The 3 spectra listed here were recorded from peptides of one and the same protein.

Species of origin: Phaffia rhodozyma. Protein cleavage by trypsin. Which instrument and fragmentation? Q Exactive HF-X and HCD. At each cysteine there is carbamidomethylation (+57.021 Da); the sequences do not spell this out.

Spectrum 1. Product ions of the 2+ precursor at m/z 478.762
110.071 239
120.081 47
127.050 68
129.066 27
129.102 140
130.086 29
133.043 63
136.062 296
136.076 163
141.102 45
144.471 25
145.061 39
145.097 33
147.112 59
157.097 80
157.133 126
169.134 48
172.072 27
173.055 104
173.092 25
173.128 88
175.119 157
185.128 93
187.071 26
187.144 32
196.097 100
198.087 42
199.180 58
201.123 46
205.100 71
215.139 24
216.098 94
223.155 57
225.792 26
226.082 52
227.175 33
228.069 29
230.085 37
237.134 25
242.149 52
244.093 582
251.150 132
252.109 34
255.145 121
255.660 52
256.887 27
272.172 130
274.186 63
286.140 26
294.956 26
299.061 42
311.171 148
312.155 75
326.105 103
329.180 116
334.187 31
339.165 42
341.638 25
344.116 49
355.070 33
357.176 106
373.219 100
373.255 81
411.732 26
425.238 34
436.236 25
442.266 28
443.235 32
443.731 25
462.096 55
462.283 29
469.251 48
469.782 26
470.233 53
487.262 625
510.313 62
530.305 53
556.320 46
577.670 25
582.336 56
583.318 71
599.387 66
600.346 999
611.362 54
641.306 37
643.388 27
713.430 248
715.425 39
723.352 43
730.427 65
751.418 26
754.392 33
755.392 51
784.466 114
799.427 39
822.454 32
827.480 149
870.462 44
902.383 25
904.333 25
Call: GDALLNTPR
Match confidence: 99%
Peak identities: y5 at 600.346, y4 at 487.262, b3 at 244.093, y6 at 713.430, y1 at 175.119, y2 at 272.172, int. AL-CO at 157.133, y2-NH3 at 255.145, a4 at 329.180, y7 at 784.466, b4 at 357.176, b2 at 173.055, y3 at 373.219, a3 at 216.098, int. AL at 185.128, y5-NH3 at 583.318, int. LL-CO at 199.180, y5-H2O at 582.336, y4-NH3 at 470.233, b3-H2O at 226.082, y4-H2O at 469.251, b4-H2O at 339.165, a2 at 145.061, int. LL at 227.175, int. LLNT at 442.266, int. DA at 187.071

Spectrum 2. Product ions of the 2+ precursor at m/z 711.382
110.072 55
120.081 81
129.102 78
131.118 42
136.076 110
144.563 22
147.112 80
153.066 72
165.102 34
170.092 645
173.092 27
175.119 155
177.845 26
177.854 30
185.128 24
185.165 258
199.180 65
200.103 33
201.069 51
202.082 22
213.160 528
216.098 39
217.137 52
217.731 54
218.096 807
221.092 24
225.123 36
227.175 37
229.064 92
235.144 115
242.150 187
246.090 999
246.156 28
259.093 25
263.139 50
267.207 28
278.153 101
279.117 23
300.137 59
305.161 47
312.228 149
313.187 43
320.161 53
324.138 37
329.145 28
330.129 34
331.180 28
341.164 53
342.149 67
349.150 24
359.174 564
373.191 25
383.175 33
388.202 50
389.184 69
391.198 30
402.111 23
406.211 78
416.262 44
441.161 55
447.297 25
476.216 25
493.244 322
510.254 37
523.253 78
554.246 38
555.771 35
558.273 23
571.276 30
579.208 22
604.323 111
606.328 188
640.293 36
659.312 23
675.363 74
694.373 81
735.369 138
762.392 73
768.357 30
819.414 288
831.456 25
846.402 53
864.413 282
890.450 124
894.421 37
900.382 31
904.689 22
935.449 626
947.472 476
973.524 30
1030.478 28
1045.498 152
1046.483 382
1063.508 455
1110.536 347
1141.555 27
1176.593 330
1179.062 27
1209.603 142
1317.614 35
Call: IVVYGAGSAGMGIAR
Match confidence: 99%
Peak identities: b2 at 213.160, y11 at 947.472, y12 at 1110.536, y9 at 819.414, a2 at 185.165, int. GIA at 242.150, y1 at 175.119, b3 at 312.228, y13 at 1209.603, y10 at 890.450, y6 at 604.323, Imm-Y at 136.076, y7 at 675.363, y8 at 762.392, int. VYG at 320.161, y4 at 416.262, int. AGS at 216.098, y12^2 at 555.771, int. VYGA at 391.198, y2 at 246.156, int. MGIA at 373.191, int. YGAG at 349.150
Probable second peptide in the scan: NMIQAEELSQMK (2+), giving y1 at 147.112, b2 at 246.090, y2 at 278.153, b3 at 359.174, y3 at 406.211, y4 at 493.244, b5 at 558.273, y5 at 606.328, y6 at 735.369, y7 at 864.413, y8 at 935.449, y9 at 1063.508, y10 at 1176.593

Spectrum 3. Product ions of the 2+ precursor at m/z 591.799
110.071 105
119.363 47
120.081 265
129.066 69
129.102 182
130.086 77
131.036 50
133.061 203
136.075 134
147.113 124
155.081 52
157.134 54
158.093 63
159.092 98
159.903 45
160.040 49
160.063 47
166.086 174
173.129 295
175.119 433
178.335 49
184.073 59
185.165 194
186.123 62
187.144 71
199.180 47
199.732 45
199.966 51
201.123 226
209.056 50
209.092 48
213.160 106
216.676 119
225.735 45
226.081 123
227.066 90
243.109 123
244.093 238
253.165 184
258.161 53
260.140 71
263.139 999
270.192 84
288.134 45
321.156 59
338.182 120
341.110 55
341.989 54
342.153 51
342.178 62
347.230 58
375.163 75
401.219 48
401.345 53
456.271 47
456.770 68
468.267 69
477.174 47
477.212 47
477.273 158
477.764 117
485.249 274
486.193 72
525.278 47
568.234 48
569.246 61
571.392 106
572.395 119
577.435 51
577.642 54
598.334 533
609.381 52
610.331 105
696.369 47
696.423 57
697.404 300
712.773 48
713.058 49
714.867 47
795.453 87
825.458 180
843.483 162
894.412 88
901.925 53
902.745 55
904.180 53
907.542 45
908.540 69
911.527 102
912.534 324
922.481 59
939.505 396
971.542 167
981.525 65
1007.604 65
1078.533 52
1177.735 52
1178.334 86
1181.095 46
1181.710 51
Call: DQNQVLFYR
Match confidence: 99%
Peak identities: y4 at 598.334, y1 at 175.119, y7 at 939.505, y5 at 697.404, y3 at 485.249, Imm-F at 120.081, b2 at 244.093, y6 at 825.458, Imm-Y at 136.075, b2-H2O at 226.081, y2 at 338.182, b2-NH3 at 227.066, b4 at 486.193, y1-NH3 at 158.093, int. NQV at 342.178, y2-NH3 at 321.156, y7-NH3 at 922.481, b3-NH3 at 341.110, b5-NH3 at 568.234
Probable second peptide in the scan: LRPQDLALVR (2+), giving b2 at 270.192, y5 at 571.392, b5 at 610.331, b8 at 907.542, y8 at 911.527

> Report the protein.
Malic enzyme (A0A0F7SWB5).

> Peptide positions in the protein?
GDALLNTPR (49-57), DQNQVLFYR (114-122), IVVYGAGSAGMGIAR (349-363).

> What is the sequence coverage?
The protein has 626 residues and they cover 33 of them (5%).